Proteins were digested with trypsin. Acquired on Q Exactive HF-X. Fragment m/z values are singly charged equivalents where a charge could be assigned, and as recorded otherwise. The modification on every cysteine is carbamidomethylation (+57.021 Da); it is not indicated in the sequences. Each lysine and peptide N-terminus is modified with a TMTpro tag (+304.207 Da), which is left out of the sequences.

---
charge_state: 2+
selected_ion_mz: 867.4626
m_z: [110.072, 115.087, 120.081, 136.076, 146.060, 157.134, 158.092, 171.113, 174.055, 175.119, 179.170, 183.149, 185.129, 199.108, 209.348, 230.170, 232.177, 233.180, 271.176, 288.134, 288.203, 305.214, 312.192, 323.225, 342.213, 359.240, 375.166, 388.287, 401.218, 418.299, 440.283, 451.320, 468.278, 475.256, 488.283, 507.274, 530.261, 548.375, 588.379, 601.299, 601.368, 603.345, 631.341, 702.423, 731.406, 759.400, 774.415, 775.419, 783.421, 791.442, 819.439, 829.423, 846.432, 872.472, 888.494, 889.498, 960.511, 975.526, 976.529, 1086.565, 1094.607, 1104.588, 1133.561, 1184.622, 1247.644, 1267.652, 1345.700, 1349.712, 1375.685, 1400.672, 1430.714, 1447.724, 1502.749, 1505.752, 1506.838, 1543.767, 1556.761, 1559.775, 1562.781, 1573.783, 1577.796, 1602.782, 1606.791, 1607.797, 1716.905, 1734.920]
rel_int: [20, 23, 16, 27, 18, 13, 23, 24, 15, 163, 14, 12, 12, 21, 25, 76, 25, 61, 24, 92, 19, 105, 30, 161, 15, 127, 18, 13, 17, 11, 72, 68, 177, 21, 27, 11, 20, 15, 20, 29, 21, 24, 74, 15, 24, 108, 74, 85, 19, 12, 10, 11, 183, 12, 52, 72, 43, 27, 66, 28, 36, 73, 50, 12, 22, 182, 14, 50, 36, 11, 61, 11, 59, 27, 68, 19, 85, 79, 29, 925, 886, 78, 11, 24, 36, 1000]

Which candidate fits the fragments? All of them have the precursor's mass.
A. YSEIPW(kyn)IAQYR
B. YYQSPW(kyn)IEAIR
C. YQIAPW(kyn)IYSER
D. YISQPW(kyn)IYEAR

The answer is B, YYQSPW(kyn)IEAIR.

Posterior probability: 90%
What each peak is: y1 = 175.119 | y2 = 288.203 | y3 = 359.240 | y4 = 488.283 | y5 = 601.368 | y6 = 791.442 | y7 = 888.494 | y8 = 975.526 | b1 = 468.278 | b2 = 631.341 | b3 = 759.400 | b4 = 846.432 | b6 = 1133.561 | b8 = 1375.685 | y1-NH3 = 158.092 | y2-NH3 = 271.176 | y3-NH3 = 342.213 | y6-NH3 = 774.415 | y9-NH3 = 1086.565 | a1 = 440.283 | a2 = 603.345 | a3 = 731.406 | SPW(kyn) internal = 375.166 | PW(kyn)I internal = 401.218 | PW(kyn)IE internal = 530.261 | PW(kyn)IEA internal = 601.299 | Y immonium = 136.076 | whole tag = 305.214